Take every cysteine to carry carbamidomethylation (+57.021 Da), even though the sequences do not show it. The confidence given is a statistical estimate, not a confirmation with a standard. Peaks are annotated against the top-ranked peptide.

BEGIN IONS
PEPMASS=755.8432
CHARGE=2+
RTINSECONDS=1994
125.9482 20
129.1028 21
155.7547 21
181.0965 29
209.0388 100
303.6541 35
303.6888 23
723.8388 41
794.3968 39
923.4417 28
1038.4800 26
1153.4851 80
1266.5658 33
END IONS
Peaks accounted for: 794.3968 (y(6)), 923.4417 (y(7)), 1038.4800 (y(8)), 1153.4851 (y(9)), 1266.5658 (y(10)), 181.0965 (b(2)-CH4SO), 723.8388 (parent-CH4SO^2)
Candidates, best first:
- M(ox)PLDDEYQDQLK: high, 90%
Modifications: oxidation on M1; Chemical formula: C64H99N15O25S; Explained intensity: 56%

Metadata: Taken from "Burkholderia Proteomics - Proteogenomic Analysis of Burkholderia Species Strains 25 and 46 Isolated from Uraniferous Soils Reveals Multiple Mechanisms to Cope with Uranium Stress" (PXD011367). The sample is from Burkholderia sp. H5.7(2011). The sample: strain: SRS-46; genome: SAMN08567954; material: cells; treatment: uranyl nitrate; dose: 1000 µM uranium; time: 1 day; medium: 4 M medium with 0.04% yeast extract. The protease used was trypsin. Mass spectrometer used: Q Exactive.